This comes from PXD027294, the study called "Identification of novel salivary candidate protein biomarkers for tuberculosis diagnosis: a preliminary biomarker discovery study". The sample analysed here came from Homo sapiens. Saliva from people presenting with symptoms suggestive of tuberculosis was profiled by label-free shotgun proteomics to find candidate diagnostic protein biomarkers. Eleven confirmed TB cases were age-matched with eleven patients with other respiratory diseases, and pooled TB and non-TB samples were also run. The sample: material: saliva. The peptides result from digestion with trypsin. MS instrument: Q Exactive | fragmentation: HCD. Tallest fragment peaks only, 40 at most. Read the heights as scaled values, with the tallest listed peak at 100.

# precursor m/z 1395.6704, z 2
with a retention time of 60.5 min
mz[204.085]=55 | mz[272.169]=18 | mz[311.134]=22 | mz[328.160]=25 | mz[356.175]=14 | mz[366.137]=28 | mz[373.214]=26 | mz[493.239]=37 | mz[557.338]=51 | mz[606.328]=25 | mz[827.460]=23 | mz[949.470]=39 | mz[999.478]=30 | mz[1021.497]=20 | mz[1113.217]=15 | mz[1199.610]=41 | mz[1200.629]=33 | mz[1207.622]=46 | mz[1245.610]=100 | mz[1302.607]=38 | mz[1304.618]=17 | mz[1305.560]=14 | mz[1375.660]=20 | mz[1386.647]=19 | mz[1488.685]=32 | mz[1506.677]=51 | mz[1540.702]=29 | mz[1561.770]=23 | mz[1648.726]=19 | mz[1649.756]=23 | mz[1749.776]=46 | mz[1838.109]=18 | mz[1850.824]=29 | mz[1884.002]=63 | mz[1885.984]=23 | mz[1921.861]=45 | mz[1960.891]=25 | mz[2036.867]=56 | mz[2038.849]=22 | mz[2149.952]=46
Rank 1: QAQVTLIDATTC[Carbamidomethyl]NEPQAYNDAITPR
Assignment confidence: 99%
Modified residues: carbamidomethylation on C12; Formula: C117H188N34O43S; Calculated monoisotopic mass: 2789.3290 Da; Mass error: -1.0 ppm; Matched intensity: 47%; Bond coverage: 13 of 24; Protein: Transmembrane protease serine 11E (TMPRSS11E, Q9UL52); Location: 331-355; Organism: Homo sapiens; Stretches of unproven order: Q1-Q3, V4-L6, N13-E14, P15-A17, Y18-D20, A21-I22, P24-R25
Annotated peaks: 1245.610 -> y11 | 2036.867 -> y18 | 557.338 -> y5 | 1749.776 -> y15 | 2149.952 -> y19 | 1921.861 -> y17 | 949.470 -> y8 | 1302.607 -> b12 | 1488.685 -> y13 | 1850.824 -> y16 | 373.214 -> y3 | 328.160 -> b3 | 311.134 -> b3-NH3 | 1386.647 -> precursor-H2O++ | 1648.726 -> y14 | 272.169 -> y2